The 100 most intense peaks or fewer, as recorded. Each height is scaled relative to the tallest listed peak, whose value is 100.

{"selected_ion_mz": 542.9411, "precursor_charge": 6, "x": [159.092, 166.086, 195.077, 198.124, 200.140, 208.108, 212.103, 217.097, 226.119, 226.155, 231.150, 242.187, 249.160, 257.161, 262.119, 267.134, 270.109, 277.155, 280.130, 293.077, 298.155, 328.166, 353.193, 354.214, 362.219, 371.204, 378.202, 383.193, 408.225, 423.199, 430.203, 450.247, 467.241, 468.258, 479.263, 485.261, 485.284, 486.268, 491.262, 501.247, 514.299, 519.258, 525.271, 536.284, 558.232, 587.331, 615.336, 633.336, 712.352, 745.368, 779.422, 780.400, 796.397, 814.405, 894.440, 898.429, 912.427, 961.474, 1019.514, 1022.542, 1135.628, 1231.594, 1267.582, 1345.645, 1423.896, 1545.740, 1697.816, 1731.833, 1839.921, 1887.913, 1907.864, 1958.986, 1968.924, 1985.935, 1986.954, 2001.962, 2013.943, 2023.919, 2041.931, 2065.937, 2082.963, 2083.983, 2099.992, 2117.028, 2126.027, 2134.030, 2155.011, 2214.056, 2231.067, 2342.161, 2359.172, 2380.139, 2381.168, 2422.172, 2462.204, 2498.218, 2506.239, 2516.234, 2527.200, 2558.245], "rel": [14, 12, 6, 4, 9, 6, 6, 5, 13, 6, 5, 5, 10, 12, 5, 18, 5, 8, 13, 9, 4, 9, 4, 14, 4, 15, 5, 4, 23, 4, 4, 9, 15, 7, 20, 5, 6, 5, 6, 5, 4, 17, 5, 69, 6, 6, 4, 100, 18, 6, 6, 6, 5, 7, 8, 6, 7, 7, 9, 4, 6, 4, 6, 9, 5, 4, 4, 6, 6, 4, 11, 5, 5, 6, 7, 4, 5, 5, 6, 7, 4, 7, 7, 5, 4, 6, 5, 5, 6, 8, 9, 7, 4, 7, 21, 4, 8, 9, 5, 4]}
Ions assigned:
- 159.09: imm. W
- 166.09: y1
- 195.08: b2-NH3
- 200.14: int. AK
- 212.10: b2
- 226.12: int. PGA
- 226.16: int. PK
- 242.19: int. IK
- 257.16: int. GAK
- 262.12: y2-H2O
- 270.11: int. PDG
- 280.13: y2
- 354.21: int. PGAK
- 371.20: int. GAKN
- 383.19: int. PDGI
- 408.23: y3
- 423.20: int. DGIH
- 468.26: int. PGAKN
- 479.26: y4
- 501.25: int. WKDA
- 519.26: y5-NH3
- 536.28: y5
- 633.34: y6
- 712.35: int. PKELED
- 780.40: y7
- 894.44: y8
- 1022.54: y9
- 1135.63: y10
- 1345.65: b12
- 2099.99: b19-H2O
- 2134.03: y19-H2O
- 2214.06: b20-NH3
- 2231.07: b20
- 2342.16: b21-NH3
- 2359.17: b21
Leading candidate: NPDGIHPKELEDWKDANGTIKNFPGAKNF
Probability: 0.90
Monoisotopic mass: 3251.6000 Da; Explained intensity: 53%; Measured neutral mass: 3251.603 Da; Order not fixed by the main ion series: N1-P2, D3-D12, W13-T19

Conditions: Origin (species): Caenorhabditis elegans. Sample conditions: strain: syp-4::ha(ie29); gfp::cosa-1(meIs8); genotype: HA-tagged SYP-4, GFP-tagged COSA-1; material: meiotic nuclei from germline; time: young adult (48 hours after L1); medium: peptone-enriched nematode growth medium with E. coli OP50; treatment: bait: anti-HA antibody (SYP-4::HA); extract: anti-HA immunoprecipitation, in-gel digestion. Proteins were cut into peptides with chymotrypsin.